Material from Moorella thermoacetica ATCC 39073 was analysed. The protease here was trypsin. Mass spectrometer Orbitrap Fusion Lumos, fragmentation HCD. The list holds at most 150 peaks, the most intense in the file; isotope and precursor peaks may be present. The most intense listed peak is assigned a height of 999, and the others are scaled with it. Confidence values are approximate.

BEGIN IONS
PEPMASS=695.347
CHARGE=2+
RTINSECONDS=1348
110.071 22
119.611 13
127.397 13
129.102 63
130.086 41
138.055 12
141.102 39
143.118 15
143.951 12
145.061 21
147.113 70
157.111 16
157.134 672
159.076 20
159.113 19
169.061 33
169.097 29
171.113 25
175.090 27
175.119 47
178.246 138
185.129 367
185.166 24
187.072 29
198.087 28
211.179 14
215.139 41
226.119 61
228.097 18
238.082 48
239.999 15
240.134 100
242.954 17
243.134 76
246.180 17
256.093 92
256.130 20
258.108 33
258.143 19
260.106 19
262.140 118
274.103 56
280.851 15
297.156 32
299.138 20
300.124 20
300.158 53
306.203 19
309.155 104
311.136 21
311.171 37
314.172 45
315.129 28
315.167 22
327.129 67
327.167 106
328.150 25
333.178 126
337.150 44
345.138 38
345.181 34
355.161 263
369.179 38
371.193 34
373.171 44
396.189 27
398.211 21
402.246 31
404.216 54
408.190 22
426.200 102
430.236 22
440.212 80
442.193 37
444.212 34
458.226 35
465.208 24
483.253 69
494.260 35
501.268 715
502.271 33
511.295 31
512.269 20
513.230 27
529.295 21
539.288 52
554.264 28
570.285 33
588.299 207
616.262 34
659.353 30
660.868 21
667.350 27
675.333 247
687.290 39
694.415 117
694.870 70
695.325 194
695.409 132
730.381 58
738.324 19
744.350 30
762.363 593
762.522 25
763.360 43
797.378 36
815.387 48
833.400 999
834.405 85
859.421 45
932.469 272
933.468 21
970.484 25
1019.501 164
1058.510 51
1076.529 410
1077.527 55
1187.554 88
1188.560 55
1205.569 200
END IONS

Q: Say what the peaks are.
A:
y(1) 147.113
y(2) 262.140
y(3) 333.178
y(4) 404.216
y(5) 501.268
y(6) 588.299
y(7) 675.333
y(8) 762.363
y(9) 833.400
y(10) 932.469
y(11) 1019.501
y(12) 1076.529
y(13) 1205.569
b(2) 185.129
b(3) 314.172
b(4) 371.193
b(5) 458.226
y(1)-18 129.102
y(1)-17 130.086
y(3)-18 315.167
y(5)-18 483.253
y(6)-18 570.285
y(8)-18 744.350
y(8)-17(2+) 373.171
y(9)-18 815.387
y(12)-18 1058.510
y(13)-18 1187.554
b(5)-18 440.212
b(6)-18 539.288
a(2) 157.134
internal PA-28 141.102
internal VA-28 143.118
internal GS 145.061
internal AS 159.076
internal EG-18 169.061
internal PA 169.097
internal VA 171.113
internal EG 187.072
internal LE-28 215.139
internal PAA 240.134
internal LE 243.134
internal EGS-18 256.093
internal SPA 256.130
internal AAD 258.108
internal SVA 258.143
internal EGS 274.103
internal LEG 300.158
internal SPAA 327.167
internal PAAD 355.161
y(5) 13C 502.271
y(8) 13C 763.360
y(9) 13C 834.405
y(10) 13C 933.468
y(12) 13C 1077.527
y(13)-18 13C 1188.560

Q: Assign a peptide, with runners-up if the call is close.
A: ALEGSVASSSPAADK
How sure: near certain, 99%

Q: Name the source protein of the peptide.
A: Secretion protein HlyD (Moth_2370, Q2RFY7), residues 280 to 294; the same sequence is also encoded elsewhere (other genes: 2).

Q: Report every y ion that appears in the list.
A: y1, y2, y3, y4, y5, y6, y7, y8, y9, y10, y11, y12 and y13.